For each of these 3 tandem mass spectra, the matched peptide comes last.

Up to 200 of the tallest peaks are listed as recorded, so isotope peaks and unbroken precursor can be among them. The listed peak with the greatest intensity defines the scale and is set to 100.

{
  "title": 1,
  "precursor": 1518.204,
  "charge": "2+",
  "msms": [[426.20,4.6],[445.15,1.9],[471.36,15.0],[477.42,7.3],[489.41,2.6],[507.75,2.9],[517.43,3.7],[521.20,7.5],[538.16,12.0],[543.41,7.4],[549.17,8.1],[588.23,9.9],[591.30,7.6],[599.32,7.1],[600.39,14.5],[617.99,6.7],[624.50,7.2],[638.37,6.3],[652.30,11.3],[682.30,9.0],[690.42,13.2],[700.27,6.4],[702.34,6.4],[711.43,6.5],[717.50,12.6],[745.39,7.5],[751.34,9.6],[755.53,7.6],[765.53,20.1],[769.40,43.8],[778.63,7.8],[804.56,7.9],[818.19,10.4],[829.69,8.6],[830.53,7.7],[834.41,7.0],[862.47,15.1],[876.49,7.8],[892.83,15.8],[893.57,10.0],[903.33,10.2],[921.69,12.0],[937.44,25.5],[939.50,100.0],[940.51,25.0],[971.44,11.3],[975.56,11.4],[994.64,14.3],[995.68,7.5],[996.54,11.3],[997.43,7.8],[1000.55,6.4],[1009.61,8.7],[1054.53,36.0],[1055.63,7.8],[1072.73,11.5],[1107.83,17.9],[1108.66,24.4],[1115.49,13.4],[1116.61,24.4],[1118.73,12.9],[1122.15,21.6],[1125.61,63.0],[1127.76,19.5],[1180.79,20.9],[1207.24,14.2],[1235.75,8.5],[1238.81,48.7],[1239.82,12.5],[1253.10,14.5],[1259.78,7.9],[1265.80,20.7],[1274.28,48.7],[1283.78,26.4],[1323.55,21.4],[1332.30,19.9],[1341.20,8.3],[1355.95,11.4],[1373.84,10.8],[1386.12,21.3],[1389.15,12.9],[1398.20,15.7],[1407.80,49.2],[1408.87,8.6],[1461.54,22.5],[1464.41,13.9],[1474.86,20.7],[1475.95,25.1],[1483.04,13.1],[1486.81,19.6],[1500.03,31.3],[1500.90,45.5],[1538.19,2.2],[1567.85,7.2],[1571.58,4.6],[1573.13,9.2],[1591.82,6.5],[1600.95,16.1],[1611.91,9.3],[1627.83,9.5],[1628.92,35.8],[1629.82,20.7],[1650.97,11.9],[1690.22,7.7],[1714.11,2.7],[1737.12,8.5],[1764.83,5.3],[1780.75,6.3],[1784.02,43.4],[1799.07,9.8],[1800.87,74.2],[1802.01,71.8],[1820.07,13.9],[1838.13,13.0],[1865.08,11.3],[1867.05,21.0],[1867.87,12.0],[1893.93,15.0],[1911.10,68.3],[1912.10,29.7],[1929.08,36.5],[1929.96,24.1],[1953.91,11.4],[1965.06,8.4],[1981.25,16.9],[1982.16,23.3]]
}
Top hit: LIEDYMQDVKGDENFIADGLSFEQMK
Confidence: 99%
Alternatives: -
Assigned peaks:
939.50 → y8
1800.87 → y16
1802.01 → y16 13C
1911.10 → b16
1125.61 → y10
1407.80 → b12
1238.81 → y11
769.40 → y6
1929.08 → y17
1054.53 → y9
1628.92 → y14
1500.03 → y13
1912.10 → b16 13C
940.51 → y8 13C
1108.66 → y10-NH3
1929.96 → y17 13C
1982.16 → b17
1629.82 → y14 13C
765.53 → b6
1107.83 → b9
471.36 → b4
1893.93 → b16-NH3
1239.82 → y11 13C
921.69 → y8-H2O
1650.97 → b14
893.57 → b7
1611.91 → y14-NH3
682.30 → y5
1408.87 → b12 13C
1235.75 → b10
1965.06 → b17-NH3
1055.63 → y9 13C
876.49 → b7-NH3
517.43 → y4-H2O

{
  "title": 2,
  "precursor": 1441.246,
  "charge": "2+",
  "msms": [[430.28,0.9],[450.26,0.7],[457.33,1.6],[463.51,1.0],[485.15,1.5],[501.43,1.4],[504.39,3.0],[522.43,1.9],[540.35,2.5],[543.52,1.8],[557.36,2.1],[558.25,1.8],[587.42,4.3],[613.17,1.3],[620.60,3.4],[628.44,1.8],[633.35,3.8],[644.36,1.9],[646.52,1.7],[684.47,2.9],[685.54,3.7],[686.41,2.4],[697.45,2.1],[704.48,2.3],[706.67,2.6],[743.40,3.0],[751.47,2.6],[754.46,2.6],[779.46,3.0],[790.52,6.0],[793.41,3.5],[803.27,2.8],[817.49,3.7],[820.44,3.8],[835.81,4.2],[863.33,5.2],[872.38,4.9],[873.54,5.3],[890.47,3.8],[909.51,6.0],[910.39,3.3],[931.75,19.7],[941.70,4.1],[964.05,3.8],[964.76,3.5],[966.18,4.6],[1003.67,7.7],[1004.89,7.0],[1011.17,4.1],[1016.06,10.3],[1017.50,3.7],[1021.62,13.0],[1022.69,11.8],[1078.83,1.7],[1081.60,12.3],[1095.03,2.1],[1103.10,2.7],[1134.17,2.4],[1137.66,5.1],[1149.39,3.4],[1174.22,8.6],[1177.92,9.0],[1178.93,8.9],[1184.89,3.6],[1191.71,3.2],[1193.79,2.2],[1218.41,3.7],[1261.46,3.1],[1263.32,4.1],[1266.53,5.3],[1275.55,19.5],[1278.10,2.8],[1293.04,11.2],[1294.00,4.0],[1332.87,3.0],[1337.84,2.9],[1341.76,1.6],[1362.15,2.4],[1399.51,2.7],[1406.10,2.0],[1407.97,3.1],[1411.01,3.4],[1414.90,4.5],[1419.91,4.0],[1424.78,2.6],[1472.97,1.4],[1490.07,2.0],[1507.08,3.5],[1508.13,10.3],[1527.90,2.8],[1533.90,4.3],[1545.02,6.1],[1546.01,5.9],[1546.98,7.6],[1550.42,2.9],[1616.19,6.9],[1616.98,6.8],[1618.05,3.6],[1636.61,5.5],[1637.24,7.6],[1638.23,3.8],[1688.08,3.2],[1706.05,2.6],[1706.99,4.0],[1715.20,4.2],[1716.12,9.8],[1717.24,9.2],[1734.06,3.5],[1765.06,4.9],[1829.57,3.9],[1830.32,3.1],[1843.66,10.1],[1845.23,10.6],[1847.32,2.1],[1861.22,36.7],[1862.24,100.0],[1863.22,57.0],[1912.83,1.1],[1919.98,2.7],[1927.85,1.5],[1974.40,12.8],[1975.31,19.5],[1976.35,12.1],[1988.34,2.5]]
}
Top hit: AFDTTGEWLPQETLDTIKEYLIAVK
Confidence: 90%
Alternatives: -
Assigned peaks:
1861.22 → y16
1021.62 → b9
1974.40 → y17
1293.04 → y11
1177.92 → y10
1003.67 → b9-H2O
835.81 → y7
1294.00 → y11 13C
890.47 → b8-H2O
1507.08 → y13
706.67 → y6
704.48 → b7-H2O
1490.07 → y13-NH3
543.52 → y5

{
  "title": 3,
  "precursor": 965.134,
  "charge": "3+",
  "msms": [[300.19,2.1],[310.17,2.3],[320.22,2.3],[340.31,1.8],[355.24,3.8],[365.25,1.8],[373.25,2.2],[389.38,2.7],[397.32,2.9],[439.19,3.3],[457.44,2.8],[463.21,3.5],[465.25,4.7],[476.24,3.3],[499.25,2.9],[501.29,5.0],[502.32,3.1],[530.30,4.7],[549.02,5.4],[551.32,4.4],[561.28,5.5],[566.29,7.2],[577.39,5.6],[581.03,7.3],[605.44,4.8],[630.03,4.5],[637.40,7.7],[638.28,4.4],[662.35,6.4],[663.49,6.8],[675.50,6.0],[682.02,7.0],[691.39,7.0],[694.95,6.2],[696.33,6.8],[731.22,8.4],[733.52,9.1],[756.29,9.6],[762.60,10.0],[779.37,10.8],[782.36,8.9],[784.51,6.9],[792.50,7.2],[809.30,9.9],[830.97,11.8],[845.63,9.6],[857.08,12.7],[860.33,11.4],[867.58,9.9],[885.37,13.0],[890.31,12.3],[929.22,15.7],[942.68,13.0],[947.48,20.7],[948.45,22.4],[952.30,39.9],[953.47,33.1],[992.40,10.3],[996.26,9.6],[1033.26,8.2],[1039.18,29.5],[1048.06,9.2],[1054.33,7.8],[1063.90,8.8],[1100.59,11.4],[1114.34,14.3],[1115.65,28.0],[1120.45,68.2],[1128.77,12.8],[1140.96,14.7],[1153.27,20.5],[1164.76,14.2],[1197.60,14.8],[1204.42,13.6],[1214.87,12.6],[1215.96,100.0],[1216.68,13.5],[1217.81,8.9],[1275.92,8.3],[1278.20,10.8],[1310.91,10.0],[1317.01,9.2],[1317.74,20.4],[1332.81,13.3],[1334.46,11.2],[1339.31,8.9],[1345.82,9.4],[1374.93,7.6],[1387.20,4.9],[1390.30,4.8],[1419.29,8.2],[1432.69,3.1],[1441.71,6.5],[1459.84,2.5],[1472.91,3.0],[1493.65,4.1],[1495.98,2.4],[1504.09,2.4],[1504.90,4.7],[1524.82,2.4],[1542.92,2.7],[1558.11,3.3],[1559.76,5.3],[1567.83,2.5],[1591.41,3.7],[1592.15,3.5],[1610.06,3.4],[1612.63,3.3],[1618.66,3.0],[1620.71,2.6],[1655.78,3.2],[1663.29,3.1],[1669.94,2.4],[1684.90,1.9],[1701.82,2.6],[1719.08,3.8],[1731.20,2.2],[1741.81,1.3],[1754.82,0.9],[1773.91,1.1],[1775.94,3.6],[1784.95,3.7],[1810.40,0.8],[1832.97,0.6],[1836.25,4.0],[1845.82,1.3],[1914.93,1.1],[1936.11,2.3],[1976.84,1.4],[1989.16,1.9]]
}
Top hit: LGDTNLFAQIEKDYAVYGEEATFGGGK
Confidence: 90%
Alternatives: -
Assigned peaks:
1120.45 → b20-H2O^2+
952.30 → y10
1115.65 → y11
1140.96 → y21^2+
1164.76 → b21^2+
942.68 → b9-H2O
1214.87 → y12
890.31 → b16^2+
1345.82 → b25^2+
733.52 → a7
782.36 → y15^2+
637.40 → y7
566.29 → y6
501.29 → b5
465.25 → y5

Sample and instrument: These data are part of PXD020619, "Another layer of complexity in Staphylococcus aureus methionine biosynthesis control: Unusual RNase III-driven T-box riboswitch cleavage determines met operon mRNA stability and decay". Species sampled: Staphylococcus aureus subsp. aureus str. Newman. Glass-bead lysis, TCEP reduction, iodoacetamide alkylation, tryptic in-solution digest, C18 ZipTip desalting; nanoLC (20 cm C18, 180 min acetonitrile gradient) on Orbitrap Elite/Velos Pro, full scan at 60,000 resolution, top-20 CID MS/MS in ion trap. The protease used was trypsin. Expect fragment mass errors of up to 0.5 m/z.